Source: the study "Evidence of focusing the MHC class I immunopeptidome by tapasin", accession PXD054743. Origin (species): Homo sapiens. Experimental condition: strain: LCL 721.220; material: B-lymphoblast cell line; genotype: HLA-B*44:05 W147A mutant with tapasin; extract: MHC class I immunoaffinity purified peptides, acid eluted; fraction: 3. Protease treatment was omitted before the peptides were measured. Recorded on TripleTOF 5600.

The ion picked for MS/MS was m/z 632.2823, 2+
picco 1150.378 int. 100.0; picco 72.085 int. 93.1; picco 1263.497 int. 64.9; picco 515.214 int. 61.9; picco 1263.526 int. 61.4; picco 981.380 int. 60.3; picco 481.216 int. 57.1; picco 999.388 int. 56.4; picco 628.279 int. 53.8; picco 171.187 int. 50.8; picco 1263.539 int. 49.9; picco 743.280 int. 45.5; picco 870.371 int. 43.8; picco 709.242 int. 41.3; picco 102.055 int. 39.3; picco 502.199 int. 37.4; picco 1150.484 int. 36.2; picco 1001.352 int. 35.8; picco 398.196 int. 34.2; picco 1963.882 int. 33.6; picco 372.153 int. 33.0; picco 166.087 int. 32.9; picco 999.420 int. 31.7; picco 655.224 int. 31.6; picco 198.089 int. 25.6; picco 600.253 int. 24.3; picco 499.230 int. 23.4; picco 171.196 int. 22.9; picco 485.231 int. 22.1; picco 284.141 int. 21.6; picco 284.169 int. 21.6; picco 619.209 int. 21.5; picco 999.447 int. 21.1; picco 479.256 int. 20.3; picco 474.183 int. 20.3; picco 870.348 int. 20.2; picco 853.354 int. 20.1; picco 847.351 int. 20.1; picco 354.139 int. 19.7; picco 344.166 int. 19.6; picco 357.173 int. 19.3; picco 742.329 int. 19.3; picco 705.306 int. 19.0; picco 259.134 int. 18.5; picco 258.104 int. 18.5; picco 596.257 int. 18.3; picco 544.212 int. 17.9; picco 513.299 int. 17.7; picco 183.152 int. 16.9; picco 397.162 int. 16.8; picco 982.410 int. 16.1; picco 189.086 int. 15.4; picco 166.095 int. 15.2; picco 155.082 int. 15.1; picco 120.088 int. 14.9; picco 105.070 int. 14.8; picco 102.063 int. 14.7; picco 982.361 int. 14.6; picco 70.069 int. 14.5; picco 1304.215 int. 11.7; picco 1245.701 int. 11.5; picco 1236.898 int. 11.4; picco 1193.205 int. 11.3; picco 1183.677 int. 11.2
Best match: QENPWSQEVF - 95%
Mods: none | Elemental formula: C57H78N14O19 | Theoretical neutral mass: 1262.5568 Da | Precursor mass error: -5.3 ppm | Source protein: Zinc finger and SCAN domain-containing protein 30 (ZSCAN30, Q86W11) | Residues: 38-47
Fragment matches: 870.37 is b7, 102.06 is imm. E, 372.15 is b3, 166.09 is y1, 999.42 is b8, 853.35 is b7-NH3, 354.14 is b3-H2O, 344.17 is a3, 742.33 is b6, 258.10 is b2, 982.41 is b8-NH3